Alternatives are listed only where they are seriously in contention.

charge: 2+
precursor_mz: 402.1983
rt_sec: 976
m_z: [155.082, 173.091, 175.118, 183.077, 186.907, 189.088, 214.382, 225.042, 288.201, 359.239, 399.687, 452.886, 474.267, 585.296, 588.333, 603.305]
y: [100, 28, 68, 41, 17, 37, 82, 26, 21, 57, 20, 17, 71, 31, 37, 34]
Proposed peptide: EAEDALR
Posterior probability: 0.99
Elemental formula: C32H54N10O14; Calculated monoisotopic mass: 802.3821 Da; Bonds covered: 5 of 6; Protein's organism: Mycobacterium tuberculosis; Measured neutral mass: 802.382 Da
Peak identities: [(474.267, "y4+"), (175.118, "y1+"), (359.239, "y3+"), (183.077, "b2-H2O+"), (603.305, "y5+"), (585.296, "y5-H2O+"), (173.091, "a2+"), (288.201, "y2+")]

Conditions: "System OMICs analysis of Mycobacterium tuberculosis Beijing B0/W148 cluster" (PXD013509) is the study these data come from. Sample source (organism): Mycobacterium tuberculosis. Sample conditions: material: cells; medium: Middlebrook 7H9 with OADC; extract: whole-cell lysate, in-gel trypsin digest. Enzyme used for proteolysis: trypsin. Measurements were performed with Q Exactive as the instrument.